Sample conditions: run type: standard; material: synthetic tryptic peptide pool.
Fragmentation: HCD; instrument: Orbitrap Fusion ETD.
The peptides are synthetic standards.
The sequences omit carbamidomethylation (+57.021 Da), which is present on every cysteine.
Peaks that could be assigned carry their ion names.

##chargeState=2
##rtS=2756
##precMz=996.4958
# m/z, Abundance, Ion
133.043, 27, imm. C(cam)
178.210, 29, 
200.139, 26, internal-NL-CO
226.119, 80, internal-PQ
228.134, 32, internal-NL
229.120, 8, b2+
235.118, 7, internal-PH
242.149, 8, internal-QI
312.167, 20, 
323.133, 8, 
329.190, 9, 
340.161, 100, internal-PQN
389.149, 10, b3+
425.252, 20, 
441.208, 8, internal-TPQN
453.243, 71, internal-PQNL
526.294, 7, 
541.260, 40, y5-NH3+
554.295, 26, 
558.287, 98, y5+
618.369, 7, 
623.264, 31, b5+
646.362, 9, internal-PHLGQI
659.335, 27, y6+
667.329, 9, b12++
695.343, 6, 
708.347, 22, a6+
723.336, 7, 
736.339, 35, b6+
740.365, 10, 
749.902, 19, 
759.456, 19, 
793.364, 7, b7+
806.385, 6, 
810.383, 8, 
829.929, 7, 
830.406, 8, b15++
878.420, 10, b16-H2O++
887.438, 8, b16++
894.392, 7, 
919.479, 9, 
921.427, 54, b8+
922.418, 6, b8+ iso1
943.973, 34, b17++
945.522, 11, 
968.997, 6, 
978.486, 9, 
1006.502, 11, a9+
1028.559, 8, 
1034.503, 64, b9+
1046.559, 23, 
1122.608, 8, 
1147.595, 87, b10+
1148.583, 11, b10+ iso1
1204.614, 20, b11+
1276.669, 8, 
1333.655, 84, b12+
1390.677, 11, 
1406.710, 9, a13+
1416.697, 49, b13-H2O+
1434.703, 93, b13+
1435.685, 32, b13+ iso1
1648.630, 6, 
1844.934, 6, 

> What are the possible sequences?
{"DLCPHLGQILGETPQNLS": 0.99}

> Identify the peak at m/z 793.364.
The ion b7+ gives the peak at m/z 793.364; it corresponds to the first 7 residues (DLCPHLG), charge 1+.

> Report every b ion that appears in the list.
b2, b3, b5, b6, b7, b8, b9, b10, b11, b12, b13, b15, b16 and b17.

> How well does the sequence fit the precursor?
m/z (calc) = 996.4964; error = -0.6 ppm.

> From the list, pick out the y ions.
y5 and y6.